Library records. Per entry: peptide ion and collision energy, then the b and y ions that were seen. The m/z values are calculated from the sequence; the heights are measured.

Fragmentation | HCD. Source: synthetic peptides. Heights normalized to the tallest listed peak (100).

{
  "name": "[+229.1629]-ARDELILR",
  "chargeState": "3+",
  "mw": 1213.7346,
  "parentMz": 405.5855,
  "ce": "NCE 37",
  "msms": [[175.119, 100, "y1"], [229.158, 11, "b2 2+"], [286.671, 33, "b3 2+"], [288.203, 35, "y2"], [301.207, 20, "b1"], [351.193, 85, "b4 2+"], [401.287, 82, "y3"], [407.735, 58, "b5 2+"], [464.277, 33, "b6 2+"], [514.371, 43, "y4"], [643.414, 35, "y5"], [758.441, 20, "y6"], [814.462, 20, "b5"]]
}

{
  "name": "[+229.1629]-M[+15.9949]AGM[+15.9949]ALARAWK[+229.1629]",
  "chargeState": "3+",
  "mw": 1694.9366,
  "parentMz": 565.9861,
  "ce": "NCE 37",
  "msms": [[281.681, 4, "y2 2+"], [317.200, 4, "y3 2+"], [376.276, 89, "y1"], [377.206, 15, "b1"], [395.250, 11, "y4 2+"], [430.769, 11, "y5 2+"], [487.311, 22, "y6 2+"], [505.264, 7, "b3"], [522.829, 74, "y7 2+"], [532.283, 4, "b8 2+"], [562.355, 96, "y2"], [596.347, 11, "y8 2+"], [624.858, 22, "y9 2+"], [633.392, 100, "y3"], [652.300, 11, "b4"], [660.376, 70, "y10 2+"], [723.337, 22, "b5"], [836.421, 7, "b6"], [860.530, 4, "y5"]]
}

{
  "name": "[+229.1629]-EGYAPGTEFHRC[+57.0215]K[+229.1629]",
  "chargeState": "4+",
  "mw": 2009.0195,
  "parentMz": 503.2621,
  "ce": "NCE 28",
  "msms": [[346.707, 2, "y3 2+"], [359.213, 2, "b1"], [376.276, 1, "y1"], [402.880, 3, "y7 3+"], [415.237, 5, "y4 2+"], [416.234, 17, "b2"], [421.887, 1, "y8 3+"], [454.238, 100, "y9 3+"], [477.917, 3, "y10 3+"], [488.771, 11, "y5 2+"], [536.306, 2, "y2"], [553.292, 11, "y6 2+"], [579.298, 66, "b3"], [603.816, 16, "y7 2+"], [632.327, 52, "y8 2+"], [650.335, 61, "b4"], [680.853, 82, "y9 2+"], [716.372, 2, "y10 2+"], [804.409, 1, "b6"]]
}

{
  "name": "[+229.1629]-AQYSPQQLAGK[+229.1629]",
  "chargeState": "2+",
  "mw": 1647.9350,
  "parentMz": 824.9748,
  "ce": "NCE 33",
  "msms": [[301.207, 63, "b1"], [376.276, 31, "y1"], [429.266, 79, "b2"], [433.297, 71, "y2"], [485.798, 6, "y7 2+"], [504.334, 67, "y3"], [529.314, 2, "y8 2+"], [592.329, 68, "b3"], [617.418, 36, "y4"], [674.875, 2, "y10 2+"], [679.361, 100, "b4"], [745.477, 20, "y5"], [776.414, 1, "b5"], [873.536, 6, "y6"], [904.473, 14, "b6"], [970.588, 85, "y7"], [1032.531, 19, "b7"], [1057.620, 36, "y8"], [1145.615, 16, "b8"], [1216.652, 14, "b9"], [1220.684, 18, "y9"], [1273.674, 6, "b10"], [1348.742, 9, "y10"]]
}

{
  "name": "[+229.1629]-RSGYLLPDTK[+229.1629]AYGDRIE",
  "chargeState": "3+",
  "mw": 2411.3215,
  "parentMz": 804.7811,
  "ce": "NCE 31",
  "msms": [[148.060, 2, "y1"], [261.145, 2, "y2"], [386.271, 7, "b1"], [403.740, 3, "b5 2+"], [417.246, 26, "y3"], [460.282, 9, "b6 2+"], [508.808, 1, "b7 2+"], [532.273, 1, "y4"], [566.322, 8, "b8 2+"], [589.294, 3, "y5"], [590.830, 2, "y8 2+"], [641.354, 100, "y9 2+"], [693.388, 1, "b4"], [747.393, 17, "y11 2+"], [795.474, 7, "b10 2+"], [803.936, 3, "y12 2+"], [823.394, 3, "y7"], [830.993, 3, "b11 2+"], [912.525, 2, "b12 2+"], [919.556, 5, "b6"], [998.549, 15, "b14 2+"], [1014.036, 6, "y16 2+"], [1131.636, 21, "b8"], [1281.700, 1, "y9"], [1493.780, 2, "y11"]]
}

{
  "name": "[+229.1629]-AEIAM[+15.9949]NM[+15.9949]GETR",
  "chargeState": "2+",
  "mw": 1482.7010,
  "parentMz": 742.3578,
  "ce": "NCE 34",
  "msms": [[175.119, 42, "y1"], [276.167, 100, "y2"], [301.207, 37, "b1"], [405.209, 3, "y3"], [430.250, 67, "b2"], [462.231, 12, "y4"], [543.334, 36, "b3"], [609.266, 4, "y5"], [614.371, 33, "b4"], [723.309, 8, "y6"], [761.406, 8, "b5"], [875.449, 8, "b6"], [941.382, 6, "y8"], [1054.466, 4, "y9"], [1183.508, 7, "y10"], [1208.549, 4, "b9"]]
}